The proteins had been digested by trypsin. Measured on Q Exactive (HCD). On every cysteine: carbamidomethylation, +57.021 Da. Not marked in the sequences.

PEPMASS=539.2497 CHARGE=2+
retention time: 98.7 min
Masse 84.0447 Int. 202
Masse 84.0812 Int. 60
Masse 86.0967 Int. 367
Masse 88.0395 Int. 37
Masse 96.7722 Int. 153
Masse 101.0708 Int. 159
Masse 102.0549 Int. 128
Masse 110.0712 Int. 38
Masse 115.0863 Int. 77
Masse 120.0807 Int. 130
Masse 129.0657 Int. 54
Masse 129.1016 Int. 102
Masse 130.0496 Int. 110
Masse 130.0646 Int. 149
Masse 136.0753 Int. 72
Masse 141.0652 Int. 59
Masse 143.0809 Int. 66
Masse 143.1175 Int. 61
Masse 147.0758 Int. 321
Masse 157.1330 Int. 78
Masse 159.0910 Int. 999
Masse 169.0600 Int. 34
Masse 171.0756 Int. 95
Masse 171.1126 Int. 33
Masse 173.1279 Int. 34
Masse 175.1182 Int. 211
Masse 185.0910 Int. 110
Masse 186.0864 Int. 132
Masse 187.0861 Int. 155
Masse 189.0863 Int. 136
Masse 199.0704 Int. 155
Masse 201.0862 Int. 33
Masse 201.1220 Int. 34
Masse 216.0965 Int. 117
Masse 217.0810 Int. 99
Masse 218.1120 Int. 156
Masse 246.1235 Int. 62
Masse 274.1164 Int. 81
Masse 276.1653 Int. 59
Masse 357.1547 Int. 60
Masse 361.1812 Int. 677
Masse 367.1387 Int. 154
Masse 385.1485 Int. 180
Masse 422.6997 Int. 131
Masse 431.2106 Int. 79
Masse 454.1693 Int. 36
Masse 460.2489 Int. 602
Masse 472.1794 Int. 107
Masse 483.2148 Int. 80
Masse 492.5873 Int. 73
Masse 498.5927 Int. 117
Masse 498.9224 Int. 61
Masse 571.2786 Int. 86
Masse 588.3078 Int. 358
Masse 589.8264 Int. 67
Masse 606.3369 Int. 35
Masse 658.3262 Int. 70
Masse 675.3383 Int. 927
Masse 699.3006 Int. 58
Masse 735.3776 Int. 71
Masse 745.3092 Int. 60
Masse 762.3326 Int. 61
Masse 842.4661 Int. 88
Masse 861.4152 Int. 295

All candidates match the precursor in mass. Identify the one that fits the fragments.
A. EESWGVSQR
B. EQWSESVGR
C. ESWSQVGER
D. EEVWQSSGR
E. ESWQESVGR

Best fit: C
Ion matches (b and y): 1 for A, 1 for B, 8 for C, 1 for D and 5 for E.

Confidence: very high
Assigned peaks:
175.1182 → y1
361.1812 → y3
460.2489 → y4
588.3078 → y5
675.3383 → y6
861.4152 → y7
431.2106 → y7 2+
217.0810 → b2
571.2786 → y5-NH3
422.6997 → y7-NH3 2+
199.0704 → b2-H2O
385.1485 → b3-H2O
472.1794 → b4-H2O
699.3006 → b6-H2O
102.0549 → a1
189.0863 → a2
216.0965 → internal-SQ
246.1235 → internal-SW-CO
274.1164 → internal-SW
84.0447 → E-H2O immonium
101.0708 → Q immonium
159.0910 → W immonium